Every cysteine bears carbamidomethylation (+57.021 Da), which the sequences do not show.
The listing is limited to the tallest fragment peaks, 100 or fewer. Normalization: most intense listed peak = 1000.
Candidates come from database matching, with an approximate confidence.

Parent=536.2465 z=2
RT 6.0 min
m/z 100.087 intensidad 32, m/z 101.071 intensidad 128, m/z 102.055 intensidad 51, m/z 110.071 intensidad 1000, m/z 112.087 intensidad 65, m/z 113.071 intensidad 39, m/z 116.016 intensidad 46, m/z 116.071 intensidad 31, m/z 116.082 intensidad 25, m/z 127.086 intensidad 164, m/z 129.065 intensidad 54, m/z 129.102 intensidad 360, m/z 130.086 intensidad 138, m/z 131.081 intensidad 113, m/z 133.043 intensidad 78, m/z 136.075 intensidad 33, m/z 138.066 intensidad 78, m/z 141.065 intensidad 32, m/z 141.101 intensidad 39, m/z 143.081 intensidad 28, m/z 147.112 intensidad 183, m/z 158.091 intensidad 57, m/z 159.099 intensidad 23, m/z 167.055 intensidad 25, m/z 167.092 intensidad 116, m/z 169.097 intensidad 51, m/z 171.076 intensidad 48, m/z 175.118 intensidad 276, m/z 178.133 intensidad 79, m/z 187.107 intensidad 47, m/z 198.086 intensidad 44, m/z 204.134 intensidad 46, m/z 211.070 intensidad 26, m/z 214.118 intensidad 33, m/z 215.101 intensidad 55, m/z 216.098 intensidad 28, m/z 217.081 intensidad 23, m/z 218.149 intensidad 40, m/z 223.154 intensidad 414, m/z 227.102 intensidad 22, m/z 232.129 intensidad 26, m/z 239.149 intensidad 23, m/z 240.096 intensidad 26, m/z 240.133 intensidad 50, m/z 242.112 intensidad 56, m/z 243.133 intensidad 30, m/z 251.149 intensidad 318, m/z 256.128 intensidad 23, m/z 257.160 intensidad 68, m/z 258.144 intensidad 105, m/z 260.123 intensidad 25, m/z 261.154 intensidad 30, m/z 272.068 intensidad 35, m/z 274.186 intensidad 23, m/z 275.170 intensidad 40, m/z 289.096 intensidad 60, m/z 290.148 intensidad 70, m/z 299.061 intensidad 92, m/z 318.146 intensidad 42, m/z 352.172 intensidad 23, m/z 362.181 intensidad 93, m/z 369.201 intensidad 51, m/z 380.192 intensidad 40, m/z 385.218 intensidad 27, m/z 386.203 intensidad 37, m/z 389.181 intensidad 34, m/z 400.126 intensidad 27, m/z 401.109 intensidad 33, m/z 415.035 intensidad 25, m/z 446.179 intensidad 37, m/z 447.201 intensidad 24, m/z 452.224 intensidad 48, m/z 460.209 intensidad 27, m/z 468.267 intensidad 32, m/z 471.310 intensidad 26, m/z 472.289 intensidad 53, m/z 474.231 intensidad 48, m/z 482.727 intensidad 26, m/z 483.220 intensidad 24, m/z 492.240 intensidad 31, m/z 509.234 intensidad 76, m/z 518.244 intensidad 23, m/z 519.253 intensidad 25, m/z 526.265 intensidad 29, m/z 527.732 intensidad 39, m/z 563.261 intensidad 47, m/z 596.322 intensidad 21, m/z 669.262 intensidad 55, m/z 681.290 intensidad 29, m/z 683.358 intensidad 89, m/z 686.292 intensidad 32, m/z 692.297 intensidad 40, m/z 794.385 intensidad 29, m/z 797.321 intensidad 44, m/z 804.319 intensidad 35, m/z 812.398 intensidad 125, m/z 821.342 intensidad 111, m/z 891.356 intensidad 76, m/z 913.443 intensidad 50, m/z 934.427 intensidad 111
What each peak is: 101.07 (immonium Q), 102.06 (immonium E), 110.07 (immonium H), 129.10 (y(1)-H2O), 130.09 (y(1)-NH3), 133.04 (immonium C(cam)), 147.11 (y(1)), 223.15 (a(2)), 243.13 (int. LE), 251.15 (b(2)), 257.16 (y(2)-H2O), 258.14 (y(2)-NH3), 275.17 (y(2)), 289.10 (int. CQ), 362.18 (b(3)-H2O), 380.19 (b(3)), 385.22 (y(3)-H2O), 386.20 (y(3)-NH3), 509.23 (b(4)), 527.73 (precursor-NH3²⁺), 563.26 (y(4)), 669.26 (b(5)), 692.30 (y(5)), 797.32 (b(6)), 804.32 (y(6)-NH3), 821.34 (y(6)), 934.43 (y(7))
Proposed peptides:
1. HLEECQQK (prob. 99%)
Modifications: only the fixed ones
Chemical formula: C43H70N14O16S
Monoisotopic mass: 1070.4815 Da
Mass error: -2.8 ppm
Bonds covered: 7 of 7
Order not fixed by the main ion series: none

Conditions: Protease: trypsin. Data were collected with HCD fragmentation on Q Exactive HF.